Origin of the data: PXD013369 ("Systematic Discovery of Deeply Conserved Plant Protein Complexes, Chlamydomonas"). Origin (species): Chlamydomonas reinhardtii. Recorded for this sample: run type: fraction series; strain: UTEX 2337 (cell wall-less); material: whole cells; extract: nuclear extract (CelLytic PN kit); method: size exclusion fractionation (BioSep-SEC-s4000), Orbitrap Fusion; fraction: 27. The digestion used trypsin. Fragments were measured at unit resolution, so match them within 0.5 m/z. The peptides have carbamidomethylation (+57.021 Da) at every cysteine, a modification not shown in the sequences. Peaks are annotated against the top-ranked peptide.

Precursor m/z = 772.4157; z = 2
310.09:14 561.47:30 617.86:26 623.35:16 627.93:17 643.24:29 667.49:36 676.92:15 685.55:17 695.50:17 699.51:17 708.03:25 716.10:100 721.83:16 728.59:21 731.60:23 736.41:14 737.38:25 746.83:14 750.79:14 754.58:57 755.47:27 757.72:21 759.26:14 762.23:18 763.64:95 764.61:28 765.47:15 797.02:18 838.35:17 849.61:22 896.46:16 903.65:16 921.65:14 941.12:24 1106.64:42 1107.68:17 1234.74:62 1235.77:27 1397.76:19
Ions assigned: {"y(6)": 695.50, "y(8)": 921.65, "y(13)++": 667.49, "y(14)++": 716.10, "b(7)": 623.35, "b(9)": 849.61, "b(12)": 1106.64, "b(13)": 1234.74, "b(13)++": 617.86, "b(14)": 1397.76, "b(14)++": 699.51, "prec-H2O++": 763.64, "b(12) iso1": 1107.68, "b(13) iso1": 1235.77}
First choice: LPGAGARPEGTVQYK (confident)
Calculated monoisotopic mass: 1542.8154 Da | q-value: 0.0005 | Protein: Uncharacterized protein (CHLRE_07g319300v5, A0A2K3DIY0) | Location: 131-145 | Protein's organism: Chlamydomonas reinhardtii | Neutral mass: 1542.817 Da | Order not fixed by the main ion series: G3-R7, P8-E9, G10-V12